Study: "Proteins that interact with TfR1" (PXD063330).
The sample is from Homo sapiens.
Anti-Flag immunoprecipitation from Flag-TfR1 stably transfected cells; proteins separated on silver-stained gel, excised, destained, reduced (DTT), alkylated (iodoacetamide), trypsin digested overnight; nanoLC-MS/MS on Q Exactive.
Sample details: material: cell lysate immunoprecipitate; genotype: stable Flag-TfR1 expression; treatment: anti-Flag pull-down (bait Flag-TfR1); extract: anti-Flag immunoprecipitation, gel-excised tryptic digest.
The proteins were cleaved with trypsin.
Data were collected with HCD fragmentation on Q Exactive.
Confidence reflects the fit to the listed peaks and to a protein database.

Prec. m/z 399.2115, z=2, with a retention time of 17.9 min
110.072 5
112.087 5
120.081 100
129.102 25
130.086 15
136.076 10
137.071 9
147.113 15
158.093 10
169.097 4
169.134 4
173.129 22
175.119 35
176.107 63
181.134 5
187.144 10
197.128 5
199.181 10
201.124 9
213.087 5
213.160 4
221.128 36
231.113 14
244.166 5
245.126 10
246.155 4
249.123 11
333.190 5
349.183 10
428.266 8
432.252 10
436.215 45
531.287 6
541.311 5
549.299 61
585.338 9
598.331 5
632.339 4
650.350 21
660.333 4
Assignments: 112.087 is imm(R-NH3); 120.081 is imm(F); 158.093 is y(1)-NH3; 173.129 is internal LS-CO; 175.119 is y(1); 201.124 is internal LS; 221.128 is a(2); 231.113 is b(2)-H2O; 245.126 is y(2)-NH3; 249.123 is b(2); 349.183 is y(3); 436.215 is y(4); 531.287 is y(5)-H2O; 549.299 is y(5); 632.339 is y(6)-H2O; 650.350 is y(6)
Shortlist:
* FTLSSSR (confidence 0.99)
PTMs: none
Molecular formula: C34H56N10O12
Monoisotopic mass: 796.4079 Da
Mass error: +0.7 ppm
Explained intensity: 62%
Bond coverage: 5 of 6
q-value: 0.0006
From protein: WD repeat-containing protein 75 (WDR75, Q8IWA0)
Position in protein: 191-197